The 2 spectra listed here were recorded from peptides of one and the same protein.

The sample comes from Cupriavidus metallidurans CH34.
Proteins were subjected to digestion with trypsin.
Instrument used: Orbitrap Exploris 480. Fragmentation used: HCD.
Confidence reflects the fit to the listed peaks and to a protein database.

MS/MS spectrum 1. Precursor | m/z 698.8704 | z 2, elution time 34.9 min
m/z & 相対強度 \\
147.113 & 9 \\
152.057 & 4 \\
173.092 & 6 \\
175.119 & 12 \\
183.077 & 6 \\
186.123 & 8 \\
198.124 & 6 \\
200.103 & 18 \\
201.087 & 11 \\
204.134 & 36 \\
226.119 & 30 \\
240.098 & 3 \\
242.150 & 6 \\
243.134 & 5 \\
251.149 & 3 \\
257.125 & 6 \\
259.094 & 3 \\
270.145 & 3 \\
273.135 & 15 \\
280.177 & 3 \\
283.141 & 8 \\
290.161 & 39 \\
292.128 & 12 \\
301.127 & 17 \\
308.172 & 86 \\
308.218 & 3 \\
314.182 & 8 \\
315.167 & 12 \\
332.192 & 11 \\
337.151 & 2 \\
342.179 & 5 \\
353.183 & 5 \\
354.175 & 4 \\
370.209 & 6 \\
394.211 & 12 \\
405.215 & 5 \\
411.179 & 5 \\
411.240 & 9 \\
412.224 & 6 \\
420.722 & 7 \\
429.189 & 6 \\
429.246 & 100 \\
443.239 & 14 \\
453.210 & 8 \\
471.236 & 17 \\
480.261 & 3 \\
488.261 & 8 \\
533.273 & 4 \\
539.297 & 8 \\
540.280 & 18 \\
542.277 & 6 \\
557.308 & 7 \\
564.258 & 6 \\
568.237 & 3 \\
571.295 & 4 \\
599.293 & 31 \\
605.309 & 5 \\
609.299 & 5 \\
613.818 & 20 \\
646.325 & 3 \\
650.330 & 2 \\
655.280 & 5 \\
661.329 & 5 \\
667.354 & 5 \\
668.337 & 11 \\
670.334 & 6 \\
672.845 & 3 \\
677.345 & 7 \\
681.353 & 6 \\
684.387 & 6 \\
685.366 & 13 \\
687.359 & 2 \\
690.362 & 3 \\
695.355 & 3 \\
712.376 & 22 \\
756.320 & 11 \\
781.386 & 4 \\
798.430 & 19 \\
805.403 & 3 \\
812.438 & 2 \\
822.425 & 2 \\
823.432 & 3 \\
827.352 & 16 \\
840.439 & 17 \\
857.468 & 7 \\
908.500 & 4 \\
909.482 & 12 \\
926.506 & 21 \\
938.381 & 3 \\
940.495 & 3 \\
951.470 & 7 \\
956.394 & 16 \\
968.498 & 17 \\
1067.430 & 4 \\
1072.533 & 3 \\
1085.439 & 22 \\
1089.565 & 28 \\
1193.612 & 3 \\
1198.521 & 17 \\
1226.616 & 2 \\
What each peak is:
147.113: y1 +K
204.134: y2 +G
332.192: y3 +Q
429.246: y4 +P
557.308: y5 +Q
685.366: y6 +Q
926.506: y8 +QI
1089.565: y9 +Y
1226.616: y10 +H
613.818: y10^2
308.172: b3 +GLH
471.236: b4 +Y
599.293: b5 +Q
712.376: b6 +I
840.439: b7 +Q
420.722: b7^2
968.498: b8 +Q
533.273: b9^2 +P
1193.612: b10 +Q
186.123: y2-18
314.182: y3-18
315.167: y3-17
412.224: y4-17
540.280: y5-17
668.337: y6-17
909.482: y8-17
1072.533: y9-17
605.309: y10-17^2
290.161: b3-18
695.355: b6-17
822.425: b7-18
951.470: b8-17
280.177: a3
443.239: a4
571.295: a5
684.387: a6
812.438: a7
940.495: a8
690.362: parent-17^2
198.124: int(QP-28)
226.119: int(QP)
242.150: int(QI)
251.149: int(LH)
257.125: int(QQ)
283.141: int(PQG)
292.128: int(YQ)
354.175: int(QQP)
370.209: int(QIQ)
405.215: int(YQI)
429.189: int(HYQ)
Putative peptide: GLHYQIQQPQGK (almost certain)
Probably mixed in: AQIEEATSDYDR (2+), giving y1 175.119, b2 200.103, y3 453.210, y4 568.237, y6 756.320, y7 827.352, y8 956.394, y9 1085.439, y10 1198.521

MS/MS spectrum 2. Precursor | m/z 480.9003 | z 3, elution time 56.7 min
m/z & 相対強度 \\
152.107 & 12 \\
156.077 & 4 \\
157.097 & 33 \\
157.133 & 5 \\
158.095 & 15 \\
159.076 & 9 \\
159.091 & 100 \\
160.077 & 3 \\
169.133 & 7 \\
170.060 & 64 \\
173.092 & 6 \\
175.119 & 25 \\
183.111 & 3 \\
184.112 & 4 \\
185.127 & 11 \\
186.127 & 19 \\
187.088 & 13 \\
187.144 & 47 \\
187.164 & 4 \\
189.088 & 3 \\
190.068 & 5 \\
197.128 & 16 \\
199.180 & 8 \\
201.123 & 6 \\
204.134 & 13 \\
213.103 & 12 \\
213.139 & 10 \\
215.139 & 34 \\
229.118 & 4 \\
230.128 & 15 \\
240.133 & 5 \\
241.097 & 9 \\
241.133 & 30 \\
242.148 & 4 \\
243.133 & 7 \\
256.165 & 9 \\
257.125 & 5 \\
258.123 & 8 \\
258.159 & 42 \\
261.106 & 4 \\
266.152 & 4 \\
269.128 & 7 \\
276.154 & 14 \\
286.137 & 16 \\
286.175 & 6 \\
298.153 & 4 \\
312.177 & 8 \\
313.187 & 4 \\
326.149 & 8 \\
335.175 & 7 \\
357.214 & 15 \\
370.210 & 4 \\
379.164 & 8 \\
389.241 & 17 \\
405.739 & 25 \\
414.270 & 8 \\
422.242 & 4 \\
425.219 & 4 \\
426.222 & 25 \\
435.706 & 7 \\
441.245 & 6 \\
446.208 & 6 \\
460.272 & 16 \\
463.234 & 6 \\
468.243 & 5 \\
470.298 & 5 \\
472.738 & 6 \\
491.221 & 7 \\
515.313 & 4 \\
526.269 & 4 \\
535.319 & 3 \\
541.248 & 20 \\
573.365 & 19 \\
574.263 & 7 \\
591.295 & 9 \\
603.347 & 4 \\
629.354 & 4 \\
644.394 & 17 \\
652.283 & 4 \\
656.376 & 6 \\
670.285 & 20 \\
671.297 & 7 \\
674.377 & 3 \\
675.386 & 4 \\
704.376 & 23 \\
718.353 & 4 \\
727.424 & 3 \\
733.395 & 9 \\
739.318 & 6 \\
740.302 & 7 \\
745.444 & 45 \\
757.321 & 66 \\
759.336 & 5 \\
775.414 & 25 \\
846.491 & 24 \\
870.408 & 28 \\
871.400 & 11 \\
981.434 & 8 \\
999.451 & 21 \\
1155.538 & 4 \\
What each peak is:
175.119: y1 +R
312.177: y2 +H
426.222: y3 +N
541.248: y4 +D
670.285: y5 +E
757.321: y6 +S
379.164: y6^2
870.408: y7 +L
435.706: y7^2
999.451: y8 +E
1155.538: y10 +GV
158.095: y1-17
652.283: y5-18
739.318: y6-18
740.302: y6-17
981.434: y8-18
491.221: y8-18^2
258.159: a2
256.165: int(VGV)
286.137: int(GVE)
159.091: immonium W
Putative peptide: WVGVELSEDNHR (almost certain)
Probably mixed in: LTTALALEK (2+), giving b2 215.139, y2 276.154, y3 389.241, y4 460.272, y6 644.394, y7 745.444, y8 846.491

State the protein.
dTDP-4-dehydrorhamnose 3,5-epimerase (rfbC, Q1LJS1).

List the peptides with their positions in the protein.
GLHYQIQQPQGK (62-73), WVGVELSEDNHR (99-110).

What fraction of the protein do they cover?
Residue count: 24 covered of 184 total (13%).